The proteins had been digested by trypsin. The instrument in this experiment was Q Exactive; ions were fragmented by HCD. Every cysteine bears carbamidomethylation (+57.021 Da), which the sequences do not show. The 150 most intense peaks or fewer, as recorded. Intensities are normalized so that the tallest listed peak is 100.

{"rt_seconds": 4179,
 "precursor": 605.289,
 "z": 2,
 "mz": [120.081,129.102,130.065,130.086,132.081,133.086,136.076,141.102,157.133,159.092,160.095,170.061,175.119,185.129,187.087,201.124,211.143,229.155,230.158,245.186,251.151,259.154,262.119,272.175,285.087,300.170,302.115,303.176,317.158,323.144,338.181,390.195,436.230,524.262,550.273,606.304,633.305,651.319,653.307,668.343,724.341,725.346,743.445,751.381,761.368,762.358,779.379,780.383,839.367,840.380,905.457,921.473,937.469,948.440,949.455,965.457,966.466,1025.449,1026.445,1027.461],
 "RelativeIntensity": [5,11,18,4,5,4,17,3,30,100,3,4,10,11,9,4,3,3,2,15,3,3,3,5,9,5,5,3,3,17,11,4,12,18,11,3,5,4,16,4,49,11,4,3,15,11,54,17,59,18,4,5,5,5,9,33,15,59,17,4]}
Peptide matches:
1. ALWDAEWYR (99%)
Mods: none | Elemental formula: C58H76N14O15 | Share of listed intensity explained: 53% | Backbone bonds with an ion: 7 of 8 | Order not fixed by the main ion series: A1-L2
Fragment ions: Y immonium 136.08 | a2+ 157.13 | W immonium 159.09 | W immonium 13C 160.10 | y1+ 175.12 | b2+ 185.13 | int LW-CO 272.18 | int LW 300.17 | int WD 302.12 | y2+ 338.18 | y3+ 524.26 | y4+ 653.31 | y5+ 724.34 | y5+ 13C 725.35 | y6+ 839.37 | y7+ 1025.45 | y7+ 13C 1026.45